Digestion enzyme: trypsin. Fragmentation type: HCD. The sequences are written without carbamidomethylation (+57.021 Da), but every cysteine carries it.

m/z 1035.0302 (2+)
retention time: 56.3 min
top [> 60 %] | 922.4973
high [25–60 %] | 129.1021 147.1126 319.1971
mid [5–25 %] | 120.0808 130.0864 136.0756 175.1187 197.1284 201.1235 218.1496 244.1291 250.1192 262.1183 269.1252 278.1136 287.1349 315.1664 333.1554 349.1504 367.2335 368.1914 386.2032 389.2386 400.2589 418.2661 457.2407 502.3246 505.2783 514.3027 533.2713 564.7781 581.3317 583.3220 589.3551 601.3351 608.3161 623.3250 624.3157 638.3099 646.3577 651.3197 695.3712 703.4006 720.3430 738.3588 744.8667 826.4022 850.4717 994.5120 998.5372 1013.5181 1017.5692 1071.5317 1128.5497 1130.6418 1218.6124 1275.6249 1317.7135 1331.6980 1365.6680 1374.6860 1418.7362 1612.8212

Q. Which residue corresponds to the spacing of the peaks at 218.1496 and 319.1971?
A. The gap equals 101.0475 and corresponds to threonine (T), which has a residue mass of 101.0477.

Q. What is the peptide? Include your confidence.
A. [Carbamyl]-DKVAGHSLGYGFVNYVTAK
How sure: 0.99
Alternative assignments: none found

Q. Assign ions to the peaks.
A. 147.1126 (y1); 218.1496 (y2); 319.1971 (y3); 418.2661 (y4); 581.3317 (y5); 695.3712 (y6); 998.5372 (y9); 1218.6124 (y11); 1331.6980 (y12); 1418.7362 (y13); 1612.8212 (y15); 287.1349 (b2); 386.2032 (b3); 457.2407 (b4); 651.3197 (b6); 738.3588 (b7); 1071.5317 (b10); 1128.5497 (b11); 564.7781 (b11 2+); 1275.6249 (b12); 638.3099 (b12 2+); 1374.6860 (b13); 744.8667 (b14 2+); 826.4022 (b15 2+); 129.1021 (y1-H2O); 130.0864 (y1-NH3); 201.1235 (y2-NH3); 400.2589 (y4-H2O); 269.1252 (b2-H2O); 368.1914 (b3-H2O); 720.3430 (b7-H2O); 623.3250 (a6); 250.1192 (internal NY-CO); 278.1136 (internal NY); 120.0808 (imm(F)); 136.0756 (imm(Y))

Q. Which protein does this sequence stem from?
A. ELAV-like protein 1 (ELAVL1, Q15717), residues 54 to 72.